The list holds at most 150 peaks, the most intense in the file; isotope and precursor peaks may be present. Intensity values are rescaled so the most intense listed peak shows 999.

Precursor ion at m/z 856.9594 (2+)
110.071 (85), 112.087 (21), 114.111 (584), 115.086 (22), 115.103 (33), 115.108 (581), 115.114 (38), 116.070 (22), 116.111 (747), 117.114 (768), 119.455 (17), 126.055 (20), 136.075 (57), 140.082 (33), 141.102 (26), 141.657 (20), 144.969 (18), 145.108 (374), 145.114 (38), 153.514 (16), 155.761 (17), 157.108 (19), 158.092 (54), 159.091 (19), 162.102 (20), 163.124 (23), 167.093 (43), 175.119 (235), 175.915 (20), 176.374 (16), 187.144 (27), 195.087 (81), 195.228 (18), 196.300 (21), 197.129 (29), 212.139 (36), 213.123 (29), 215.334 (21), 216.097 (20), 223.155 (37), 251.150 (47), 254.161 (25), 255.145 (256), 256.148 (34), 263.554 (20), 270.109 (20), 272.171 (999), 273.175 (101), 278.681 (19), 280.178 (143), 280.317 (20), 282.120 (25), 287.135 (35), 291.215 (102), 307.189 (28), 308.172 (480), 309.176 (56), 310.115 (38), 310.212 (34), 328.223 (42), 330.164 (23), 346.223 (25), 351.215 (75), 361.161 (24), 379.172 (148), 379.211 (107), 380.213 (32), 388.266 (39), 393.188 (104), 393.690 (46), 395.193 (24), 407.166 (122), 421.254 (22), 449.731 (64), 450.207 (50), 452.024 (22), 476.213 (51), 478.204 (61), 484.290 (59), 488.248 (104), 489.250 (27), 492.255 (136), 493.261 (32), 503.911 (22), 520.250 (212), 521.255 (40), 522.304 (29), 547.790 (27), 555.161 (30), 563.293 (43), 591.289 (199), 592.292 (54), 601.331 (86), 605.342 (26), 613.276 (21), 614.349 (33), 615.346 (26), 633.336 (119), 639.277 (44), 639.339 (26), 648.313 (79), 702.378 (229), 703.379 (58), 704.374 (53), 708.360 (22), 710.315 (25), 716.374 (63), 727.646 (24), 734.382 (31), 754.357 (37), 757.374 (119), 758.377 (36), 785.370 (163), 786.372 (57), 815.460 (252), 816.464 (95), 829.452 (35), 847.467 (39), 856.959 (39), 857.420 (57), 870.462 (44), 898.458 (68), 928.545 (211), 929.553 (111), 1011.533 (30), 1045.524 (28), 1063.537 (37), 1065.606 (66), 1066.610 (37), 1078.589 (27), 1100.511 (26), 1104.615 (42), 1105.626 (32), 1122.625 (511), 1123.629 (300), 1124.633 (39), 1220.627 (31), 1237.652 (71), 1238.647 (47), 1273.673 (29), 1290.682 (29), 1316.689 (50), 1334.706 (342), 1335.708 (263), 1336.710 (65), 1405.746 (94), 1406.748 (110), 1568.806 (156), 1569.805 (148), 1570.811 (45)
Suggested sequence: (+144.10)-YAPDGHLITLSEPR - firm
Mods: an iTRAQ 4-plex tag on the N-terminus; Chemical formula: C74[13C]3H121N20[15N]O23; Precursor mass error: +1.6 ppm; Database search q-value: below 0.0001
Assignments: H immonium at 110.071, R-NH3 immonium at 112.087, reporter ion at 114.111, reporter ion at 115.103, reporter ion at 115.108, reporter ion at 115.114, reporter ion at 116.111, reporter ion at 117.114, Y immonium at 136.075, whole tag at 145.108, y1-H2O at 157.108, y1-NH3 at 158.092, int. GH-CO at 167.093, y1 at 175.119, int. GH at 195.087, int. HL-CO at 223.155, int. HL at 251.150, y2-H2O at 254.161, y2-NH3 at 255.145, y2-NH3 13C at 256.148, int. PDG at 270.109, y2 at 272.171, y2 13C at 273.175, a1 at 280.178, b1 at 308.172, b1 13C at 309.176, int. DGH at 310.115, int. LIT-H2O at 310.212, int. LIT at 328.223, int. LSE at 330.164, a2 at 351.215, b2 at 379.211, b2 13C at 380.213, int. PDGH at 407.166, int. GHLI at 421.254, b7^2 at 449.731, y4 at 488.248, y4 13C at 489.250, int. PDGHL at 520.250, int. PDGHL 13C at 521.255, b9-H2O^2 at 547.790, a4 at 563.293, b4 at 591.289, b4 13C at 592.292, y5 at 601.331, int. PDGHLI at 633.336, b5 at 648.313, y6 at 702.378, y6 13C at 703.379, a6 at 757.374, a6 13C at 758.377, b6 at 785.370, b6 13C at 786.372, y7 at 815.460, y7 13C at 816.464, prec^2 at 856.959, a7 at 870.462, b7 at 898.458, y8 at 928.545, y8 13C at 929.553, b8 at 1011.533, y9 at 1065.606, y9 13C at 1066.610, y10-H2O at 1104.615, y10-H2O 13C at 1105.626, y10 at 1122.625, y10 13C at 1123.629, y10 13C2 at 1124.633, y11-NH3 at 1220.627, y11 at 1237.652, y11 13C at 1238.647, y12-H2O at 1316.689, y12 at 1334.706, y12 13C at 1335.708, y12 13C2 at 1336.710, y13 at 1405.746, y13 13C at 1406.748

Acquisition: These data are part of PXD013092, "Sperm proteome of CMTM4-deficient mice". The material is from Mus musculus. Conditions of this sample: material: sperm; itraq mix: Cmtm4 knockout and wild type. Proteolysis: trypsin. These spectra were measured on Q Exactive.